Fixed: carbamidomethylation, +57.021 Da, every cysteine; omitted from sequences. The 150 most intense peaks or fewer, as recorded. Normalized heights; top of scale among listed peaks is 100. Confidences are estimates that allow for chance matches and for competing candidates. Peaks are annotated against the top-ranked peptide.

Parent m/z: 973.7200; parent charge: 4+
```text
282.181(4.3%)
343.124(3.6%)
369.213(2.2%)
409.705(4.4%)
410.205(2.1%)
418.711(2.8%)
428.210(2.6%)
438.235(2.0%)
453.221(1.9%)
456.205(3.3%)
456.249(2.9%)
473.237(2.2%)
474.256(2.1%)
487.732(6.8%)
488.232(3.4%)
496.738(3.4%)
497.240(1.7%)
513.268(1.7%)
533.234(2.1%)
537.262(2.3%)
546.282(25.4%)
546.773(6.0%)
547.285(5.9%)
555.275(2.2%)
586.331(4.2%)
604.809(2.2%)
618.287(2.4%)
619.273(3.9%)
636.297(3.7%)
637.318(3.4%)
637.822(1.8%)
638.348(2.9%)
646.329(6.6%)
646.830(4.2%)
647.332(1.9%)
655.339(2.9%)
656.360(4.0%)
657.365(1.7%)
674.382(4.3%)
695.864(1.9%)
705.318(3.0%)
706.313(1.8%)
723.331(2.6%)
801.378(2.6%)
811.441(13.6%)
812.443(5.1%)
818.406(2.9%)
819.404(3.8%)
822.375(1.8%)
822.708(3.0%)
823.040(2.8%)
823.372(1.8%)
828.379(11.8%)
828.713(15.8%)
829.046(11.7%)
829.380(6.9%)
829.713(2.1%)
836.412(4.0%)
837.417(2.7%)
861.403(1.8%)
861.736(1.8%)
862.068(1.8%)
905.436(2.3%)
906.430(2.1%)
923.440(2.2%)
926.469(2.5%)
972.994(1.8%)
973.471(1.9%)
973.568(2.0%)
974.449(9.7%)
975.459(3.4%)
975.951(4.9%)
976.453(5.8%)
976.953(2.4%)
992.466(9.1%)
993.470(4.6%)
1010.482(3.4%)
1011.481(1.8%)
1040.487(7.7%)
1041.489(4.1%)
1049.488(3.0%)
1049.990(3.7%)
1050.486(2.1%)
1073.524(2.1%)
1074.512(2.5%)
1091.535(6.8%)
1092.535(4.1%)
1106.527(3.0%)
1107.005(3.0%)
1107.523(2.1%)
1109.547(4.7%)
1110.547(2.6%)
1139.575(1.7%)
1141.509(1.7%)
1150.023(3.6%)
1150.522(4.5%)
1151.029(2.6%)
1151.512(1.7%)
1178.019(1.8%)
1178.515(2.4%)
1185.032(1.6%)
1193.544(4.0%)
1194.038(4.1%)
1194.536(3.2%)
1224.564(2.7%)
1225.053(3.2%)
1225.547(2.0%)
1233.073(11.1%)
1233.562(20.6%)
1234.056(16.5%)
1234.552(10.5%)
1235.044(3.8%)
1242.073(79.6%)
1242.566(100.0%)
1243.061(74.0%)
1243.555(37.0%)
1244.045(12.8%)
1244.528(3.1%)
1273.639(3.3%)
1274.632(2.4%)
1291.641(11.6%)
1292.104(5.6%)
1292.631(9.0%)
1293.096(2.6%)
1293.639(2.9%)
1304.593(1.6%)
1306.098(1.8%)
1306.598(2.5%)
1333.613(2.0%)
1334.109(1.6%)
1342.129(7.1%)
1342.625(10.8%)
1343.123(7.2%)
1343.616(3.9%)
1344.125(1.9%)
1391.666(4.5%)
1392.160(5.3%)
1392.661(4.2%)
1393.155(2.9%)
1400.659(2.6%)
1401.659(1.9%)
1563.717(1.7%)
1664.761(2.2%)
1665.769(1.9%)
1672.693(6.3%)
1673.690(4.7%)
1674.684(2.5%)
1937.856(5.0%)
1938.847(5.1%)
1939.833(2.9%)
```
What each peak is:
| m/z | ion |
|---|---|
| 546.282 | y5+ |
| 674.382 | y6+ +K |
| 811.441 | y7+ +H |
| 926.469 | y8+ +D |
| 513.268 | y9++ +V |
| 1139.575 | y10+ +N |
| 1400.659 | y12+ +TC |
| 1563.717 | y13+ +Y |
| 1664.761 | y14+ +T |
| 975.951 | y17++ +GTQ |
| 1049.488 | y18++ +F |
| 1106.527 | y19++ +N |
| 1150.023 | y20++ +S |
| 1193.544 | y21++ +S |
| 1242.073 | y22++ +P |
| 828.379 | y22+++ |
| 861.403 | y23+++ +V |
| 1342.129 | y24++ +T |
| 1391.666 | y25++ +V |
| 473.237 | b5+ |
| 636.297 | b6+ +Y |
| 723.331 | b7+ +S |
| 836.412 | b8+ +L |
| 923.440 | b9+ +S |
| 1010.482 | b10+ +S |
| 1109.547 | b11+ +V |
| 656.360 | y6-H2O+ |
| 1040.487 | y18-H2O++ |
| 1141.509 | y20-NH3++ |
| 1185.032 | y21-NH3++ |
| 1233.073 | y22-H2O++ |
| 1233.562 | y22-NH3++ |
| 1333.613 | y24-NH3++ |
| 343.124 | b4-NH3+ |
| 456.205 | b5-NH3+ |
| 618.287 | b6-H2O+ |
| 619.273 | b6-NH3+ |
| 705.318 | b7-H2O+ |
| 818.406 | b8-H2O+ |
| 819.404 | b8-NH3+ |
| 905.436 | b9-H2O+ |
| 992.466 | b10-H2O+ |
| 1091.535 | b11-H2O+ |
| 1291.641 | b13-H2O+ |
| 973.471 | precursor++++ |
| 533.234 | int(PSSNF) |
| 547.285 | y5+ 13C |
| 657.365 | y6-H2O+ 13C |
| 812.443 | y7+ 13C |
| 828.713 | y22+++ 13C |
| 829.046 | y22+++ 13C2 |
| 829.380 | y22+++ 13C3 |
| 837.417 | b8+ 13C |
| 861.736 | y23+++ 13C |
| 862.068 | y23+++ 13C2 |
| 976.453 | y17++ 13C |
| 976.953 | y17++ 13C2 |
| 993.470 | b10-H2O+ 13C |
| 1011.481 | b10+ 13C |
| 1049.990 | y18++ 13C |
| 1050.486 | y18++ 13C2 |
| 1092.535 | b11-H2O+ 13C |
| 1110.547 | b11+ 13C |
| 1150.522 | y20++ 13C |
| 1151.029 | y20++ 13C2 |
| 1194.038 | y21++ 13C |
| 1194.536 | y21++ 13C2 |
| 1234.056 | y22-NH3++ 13C |
| 1234.552 | y22-NH3++ 13C2 |
| 1235.044 | y22-NH3++ 13C3 |
| 1242.566 | y22++ 13C |
| 1243.061 | y22++ 13C2 |
| 1243.555 | y22++ 13C3 |
| 1334.109 | y24-NH3++ 13C |
| 1342.625 | y24++ 13C |
| 1343.123 | y24++ 13C2 |
| 1343.616 | y24++ 13C3 |
| 1392.160 | y25++ 13C |
| 1392.661 | y25++ 13C2 |
| 1393.155 | y25++ 13C3 |
| 1401.659 | y12+ 13C |
| 1665.769 | y14+ 13C |
Candidate: QSSGLYSLSSVVTVPSSNFGTQTYTCNVDHKPSNTK with an M+1 precursor - 0.90
Chemical formula: C166H260N46O60S
Explained intensity: 75%
Cleavages seen: 24 of 35
From protein: Immunoglobulin heavy constant gamma 2 (IGHG2, P01859)
Location: 58-93
Species: Homo sapiens
Order taken from the database: Q1-L5, G20-Q22, T25-C26, P32-K36

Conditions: The analysed material came from Homo sapiens. Recorded for this sample: material: serum antibodies; extract: desmoglein affinity column unbound fraction; method: LC-MS/MS, Q Exactive Plus. Peptides were fragmented with HCD.